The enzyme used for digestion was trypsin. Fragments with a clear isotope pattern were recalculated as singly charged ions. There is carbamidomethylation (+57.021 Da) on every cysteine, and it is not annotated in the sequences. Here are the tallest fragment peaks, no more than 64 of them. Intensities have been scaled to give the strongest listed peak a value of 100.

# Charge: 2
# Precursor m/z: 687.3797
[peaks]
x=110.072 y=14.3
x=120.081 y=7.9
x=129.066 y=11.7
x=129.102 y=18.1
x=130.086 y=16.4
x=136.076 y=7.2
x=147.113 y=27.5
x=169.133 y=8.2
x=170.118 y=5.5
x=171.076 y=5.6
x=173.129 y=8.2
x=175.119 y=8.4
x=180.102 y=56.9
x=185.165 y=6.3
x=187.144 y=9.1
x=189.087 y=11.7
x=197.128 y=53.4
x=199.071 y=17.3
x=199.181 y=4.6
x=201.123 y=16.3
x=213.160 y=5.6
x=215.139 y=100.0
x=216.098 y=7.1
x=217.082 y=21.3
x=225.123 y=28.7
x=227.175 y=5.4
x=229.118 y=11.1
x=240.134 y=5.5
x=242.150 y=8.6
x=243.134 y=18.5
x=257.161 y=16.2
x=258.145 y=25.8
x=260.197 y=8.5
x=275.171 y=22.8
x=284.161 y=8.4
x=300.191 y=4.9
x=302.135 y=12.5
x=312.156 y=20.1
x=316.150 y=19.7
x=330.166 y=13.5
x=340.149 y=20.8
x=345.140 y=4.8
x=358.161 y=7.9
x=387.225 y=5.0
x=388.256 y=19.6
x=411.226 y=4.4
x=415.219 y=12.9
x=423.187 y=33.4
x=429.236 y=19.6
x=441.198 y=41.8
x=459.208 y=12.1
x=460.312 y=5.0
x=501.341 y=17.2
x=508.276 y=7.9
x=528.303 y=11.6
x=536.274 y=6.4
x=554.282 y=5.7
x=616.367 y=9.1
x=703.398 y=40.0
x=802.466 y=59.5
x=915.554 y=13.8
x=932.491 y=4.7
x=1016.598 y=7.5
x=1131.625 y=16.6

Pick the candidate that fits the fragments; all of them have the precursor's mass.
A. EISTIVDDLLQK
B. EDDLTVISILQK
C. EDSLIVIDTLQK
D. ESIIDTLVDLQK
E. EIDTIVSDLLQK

E. Matched fragment ions of the b and y series: 8 for A, 4 for B, 3 for C, 5 for D and 13 for E.

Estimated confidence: 0.99
Matched peaks: 129.102: y1-H2O, 130.086: y1-NH3, 147.113: y1, 185.165: internal IV-CO, 189.087: internal DT-CO, 199.071: internal DT-H2O, 199.181: internal LL-CO, 201.123: internal ID-CO, 213.160: internal IV, 215.139: a2, 217.082: internal DT, 225.123: b2-H2O, 227.175: internal LL, 229.118: internal ID, 242.150: internal LQ, 243.134: b2, 257.161: y2-H2O, 258.145: y2-NH3, 275.171: y2, 300.191: internal IVS, 302.135: internal VSD, 316.150: internal SDL, 330.166: a3, 340.149: b3-H2O, 358.161: b3, 388.256: y3, 415.219: internal IVSD, 429.236: internal DTIV, 441.198: b4-H2O, 459.208: b4, 501.341: y4, 554.282: b5-H2O, 616.367: y5, 703.398: y6, 802.466: y7, 915.554: y8, 1016.598: y9, 1131.625: y10